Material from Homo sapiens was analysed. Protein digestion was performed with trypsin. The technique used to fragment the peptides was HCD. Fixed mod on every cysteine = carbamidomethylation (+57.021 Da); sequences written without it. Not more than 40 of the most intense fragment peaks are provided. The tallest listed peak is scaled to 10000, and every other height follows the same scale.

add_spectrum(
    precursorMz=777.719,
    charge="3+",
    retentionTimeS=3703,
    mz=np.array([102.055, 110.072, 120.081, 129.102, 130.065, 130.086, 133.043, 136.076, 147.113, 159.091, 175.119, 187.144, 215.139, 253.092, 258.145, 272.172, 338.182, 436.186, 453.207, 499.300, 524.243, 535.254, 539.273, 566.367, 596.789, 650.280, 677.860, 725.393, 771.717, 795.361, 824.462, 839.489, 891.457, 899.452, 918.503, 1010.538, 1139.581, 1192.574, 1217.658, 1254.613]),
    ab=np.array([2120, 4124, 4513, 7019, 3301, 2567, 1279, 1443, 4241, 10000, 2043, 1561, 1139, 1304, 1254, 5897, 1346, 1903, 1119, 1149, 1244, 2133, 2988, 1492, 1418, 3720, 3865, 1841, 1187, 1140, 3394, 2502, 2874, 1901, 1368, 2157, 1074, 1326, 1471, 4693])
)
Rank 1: ITQRPEVWEDWLKDVCEK [0.99]
Modifications: only the fixed ones | Chemical formula: C104H159N27O32S | Monoisotopic mass: 2330.1365 Da | Backbone bonds with an ion: 12 of 17 | Organism: Homo sapiens | Precursor neutral mass: 2330.135 Da | Order not fixed by the main ion series: I1-T2, Q3-R4, P5-E6, L12-K13, C16-E17
Labelled peaks: 147.113 = y1+, 436.186 = y3+, 535.254 = y4+, 650.280 = y5+, 891.457 = y7+, 539.273 = y8++, 1192.574 = y9+, 596.789 = y9++, 215.139 = b2+, 499.300 = b4+, 725.393 = b6+, 824.462 = b7+, 1010.538 = b8+, 1139.581 = b9+, 1254.613 = b10+, 129.102 = y1-H2O+, 130.086 = y1-NH3+, 258.145 = y2-H2O+, 795.361 = y12-NH3++, 187.144 = a2+, 771.717 = p-H2O+++, 102.055 = Imm-E, 133.043 = Imm-C(cam), 159.091 = Imm-W